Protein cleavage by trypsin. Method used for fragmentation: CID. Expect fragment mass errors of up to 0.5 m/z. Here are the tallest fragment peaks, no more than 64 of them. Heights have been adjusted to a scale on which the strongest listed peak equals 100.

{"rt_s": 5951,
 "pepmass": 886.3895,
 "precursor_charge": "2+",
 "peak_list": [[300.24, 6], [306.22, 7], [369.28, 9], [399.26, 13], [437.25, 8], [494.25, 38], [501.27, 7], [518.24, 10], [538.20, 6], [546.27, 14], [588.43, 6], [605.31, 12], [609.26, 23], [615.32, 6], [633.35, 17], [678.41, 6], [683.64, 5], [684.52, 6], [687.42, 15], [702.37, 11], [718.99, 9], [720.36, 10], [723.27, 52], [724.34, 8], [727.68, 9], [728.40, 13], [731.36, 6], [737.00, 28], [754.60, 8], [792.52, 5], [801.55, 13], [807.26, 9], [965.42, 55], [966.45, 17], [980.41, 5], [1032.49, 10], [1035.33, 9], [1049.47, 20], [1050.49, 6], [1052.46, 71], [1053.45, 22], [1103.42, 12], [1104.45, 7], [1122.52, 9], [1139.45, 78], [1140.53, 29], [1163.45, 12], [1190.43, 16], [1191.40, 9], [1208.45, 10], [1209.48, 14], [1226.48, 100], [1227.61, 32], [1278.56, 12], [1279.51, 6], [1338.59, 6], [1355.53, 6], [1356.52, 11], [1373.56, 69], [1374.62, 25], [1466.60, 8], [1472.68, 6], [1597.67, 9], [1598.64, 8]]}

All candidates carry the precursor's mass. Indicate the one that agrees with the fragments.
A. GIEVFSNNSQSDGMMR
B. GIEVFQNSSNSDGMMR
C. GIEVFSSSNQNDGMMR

The answer is C.

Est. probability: 99%
What each peak is: 306.22: y2, 437.25: y3, 494.25: y4, 609.26: y5, 723.27: y6, 965.42: y8, 1052.46: y9, 1139.45: y10, 1226.48: y11, 1373.56: y12, 687.42: y12^2, 1472.68: y13, 737.00: y13^2, 801.55: y14^2, 300.24: b3, 399.26: b4, 546.27: b5, 633.35: b6, 720.36: b7, 807.26: b8, 1049.47: b10, 1163.45: b11, 1278.56: b12, 1466.60: b14, 1597.67: b15, 1035.33: y9-17, 1122.52: y10-17, 1208.45: y11-18, 1209.48: y11-17, 1355.53: y12-18, 1356.52: y12-17, 678.41: y12-18^2, 792.52: y14-18^2, 615.32: b6-18, 702.37: b7-18, 1032.49: b10-17, 605.31: a6, 724.34: y6 isotope, 966.45: y8 isotope, 1050.49: b10 isotope, 1053.45: y9 isotope, 1140.53: y10 isotope, 1227.61: y11 isotope, 1279.51: b12 isotope, 1374.62: y12 isotope, 1598.64: b15 isotope